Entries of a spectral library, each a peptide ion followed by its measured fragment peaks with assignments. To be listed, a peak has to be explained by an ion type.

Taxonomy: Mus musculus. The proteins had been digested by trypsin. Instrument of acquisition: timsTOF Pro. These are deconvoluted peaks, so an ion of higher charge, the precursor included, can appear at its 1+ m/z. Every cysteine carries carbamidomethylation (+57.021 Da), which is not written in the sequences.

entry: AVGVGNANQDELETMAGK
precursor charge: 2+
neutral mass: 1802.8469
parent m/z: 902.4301
m/e	INTENSITY %	annotation
327.197	8	b4
406.207	30	y4
481.236	25	b6-NH3
498.261	9	b6
507.254	64	y5
541.305	6	a7
552.273	20	b7-NH3
569.298	26	b7
618.287	7	y11^2
636.298	69	y6
666.318	7	b8-NH3
683.342	12	b8
739.327	10	y14^2
749.380	54	y7
811.402	9	b9
861.413	6	y8-NH3
878.423	37	y8
926.427	7	b10
976.433	6	y9-NH3
993.452	65	y9
1038.447	8	b11-NH3
1104.481	15	y10-NH3
1121.514	36	y10
1218.536	6	y11-NH3
1235.552	60	y11
1306.592	34	y12
1380.635	7	b14-H2O
1420.634	20	y13
1460.633	16	y14-NH3
1477.655	41	y14
1559.708	6	y15-NH3
1576.723	26	y15
1616.726	30	y16-NH3
1633.744	64	y16
1732.812	17	y17
1803.851	100	p
Match confidence: 99%

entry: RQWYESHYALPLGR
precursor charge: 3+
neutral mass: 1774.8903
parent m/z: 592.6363
m/e	INTENSITY %	annotation
273.132	2	int HY-CO
301.129	1	int HY
388.160	1	int SHY
425.246	5	y4-NH3
425.698	1	b6^2
471.242	4	b3
555.359	21	y5
606.313	3	a4
617.280	1	b4-NH3
626.396	68	y6
634.310	8	b4
735.355	9	a5
746.329	3	b5-NH3
763.353	30	b5
772.428	1	y7-NH3
822.389	13	a6
832.370	19	b6-H2O
850.383	56	b6
926.521	11	y8
959.447	25	a7
969.431	14	b7-H2O
987.440	44	b7
1013.555	6	y9
1122.508	13	a8
1132.491	1	b8-H2O
1150.504	26	b8
1193.543	3	a9
1203.542	2	b9-H2O
1221.543	39	b9
1306.631	5	a10
1334.626	11	b10
1775.894	100	p
Match confidence: 99%

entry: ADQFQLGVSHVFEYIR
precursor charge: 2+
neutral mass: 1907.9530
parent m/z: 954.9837
m/e	INTENSITY %	annotation
276.133	2	int QF
315.125	13	b3
434.204	4	a4
451.260	7	y3
462.194	18	b4
573.229	5	b5-NH3
580.299	7	y4
590.256	12	b5
595.314	2	y10-NH3^2
703.339	5	b6
727.371	24	y5
742.351	2	b7-H2O
760.349	4	b7
859.429	4	b8
919.463	7	y15^2
963.505	8	y7
1033.515	3	y8-NH3
1050.532	23	y8
1083.513	3	b10
1149.605	2	y9
1206.625	43	y10
1319.721	14	y11
1329.641	3	b12
1430.771	10	y12-NH3
1447.772	3	y12
1594.828	5	y13
1704.872	7	y14-H2O
1908.959	100	p
Match confidence: 99%